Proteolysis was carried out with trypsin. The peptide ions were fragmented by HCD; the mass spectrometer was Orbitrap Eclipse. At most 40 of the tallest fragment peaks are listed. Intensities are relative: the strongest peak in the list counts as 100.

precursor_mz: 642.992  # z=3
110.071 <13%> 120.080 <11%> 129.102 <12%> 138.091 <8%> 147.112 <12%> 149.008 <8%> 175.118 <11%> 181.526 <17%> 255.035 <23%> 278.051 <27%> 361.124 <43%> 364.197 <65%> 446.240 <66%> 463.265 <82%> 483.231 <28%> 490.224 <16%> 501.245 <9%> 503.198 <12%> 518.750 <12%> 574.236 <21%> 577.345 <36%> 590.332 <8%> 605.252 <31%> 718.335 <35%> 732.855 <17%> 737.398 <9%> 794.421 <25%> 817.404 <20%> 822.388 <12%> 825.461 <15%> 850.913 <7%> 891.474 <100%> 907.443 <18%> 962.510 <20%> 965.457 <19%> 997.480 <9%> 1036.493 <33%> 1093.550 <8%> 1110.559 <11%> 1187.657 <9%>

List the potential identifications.
* IGLDFC(+57.02)KYLVLDEADR	almost certain

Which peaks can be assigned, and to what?
120.080 immonium F, 175.118 y1, 490.224 y4, 605.252 y5, 718.335 y6, 817.404 y7, 822.388 y13^2+, 907.443 y15^2+, 997.480 b8, 1093.550 y9, 1110.559 b9

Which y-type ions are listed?
y1, y4, y5, y6, y7, y9, y13 and y15.

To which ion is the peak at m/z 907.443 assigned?
Assignment for m/z 907.443: y15^2+, i.e. the last 15 residues (GLDFCKYLVLDEADR), charge 2+.